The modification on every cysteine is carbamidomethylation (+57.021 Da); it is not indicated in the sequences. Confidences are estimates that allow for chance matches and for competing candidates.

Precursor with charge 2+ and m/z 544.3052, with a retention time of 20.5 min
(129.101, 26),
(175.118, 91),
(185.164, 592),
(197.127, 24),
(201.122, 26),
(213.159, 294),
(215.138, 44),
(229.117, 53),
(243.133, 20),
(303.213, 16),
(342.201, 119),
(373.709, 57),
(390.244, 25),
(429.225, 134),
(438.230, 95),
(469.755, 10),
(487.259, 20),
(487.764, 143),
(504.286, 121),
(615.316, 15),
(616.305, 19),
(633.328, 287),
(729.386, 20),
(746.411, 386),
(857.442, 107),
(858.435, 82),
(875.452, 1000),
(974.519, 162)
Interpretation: IVEIENSKR (almost certain, 99%)
Mods: none
Theoretical neutral mass: 1086.6033 Da
Share of listed intensity explained: 98%
Bond coverage: 8 of 8
Source protein: DNA mismatch repair protein MutS domain protein (Fjoh_2913, A5FFT2)
Protein positions: 615-623
Species: Flavobacterium johnsoniae
Stretches of unproven order: none
Peaks accounted for: {"y1+": 175.118, "y2+": 303.213, "y3+": 390.244, "y4+": 504.286, "y5+": 633.328, "y6+": 746.411, "y6++": 373.709, "y7+": 875.452, "y7++": 438.230, "y8+": 974.519, "y8++": 487.764, "b2+": 213.159, "b3+": 342.201, "y4-NH3+": 487.259, "y5-H2O+": 615.316, "y5-NH3+": 616.305, "y6-NH3+": 729.386, "y7-H2O+": 857.442, "y7-NH3+": 858.435, "y7-H2O++": 429.225, "a2+": 185.164, "int. VE-CO": 201.122, "int. EI-CO": 215.138, "int. VE": 229.117, "int. EI": 243.133}

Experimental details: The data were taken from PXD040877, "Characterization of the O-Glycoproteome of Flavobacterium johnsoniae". The sample analysed here came from Flavobacterium johnsoniae UW101. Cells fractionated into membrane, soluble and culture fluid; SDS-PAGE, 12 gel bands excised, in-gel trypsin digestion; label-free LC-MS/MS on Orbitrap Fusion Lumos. Sample conditions: strain: UW101; material: soluble fraction; extract: SDS-PAGE gel bands, trypsin digest. Proteins were proteolysed with trypsin. The data come from Orbitrap Fusion Lumos.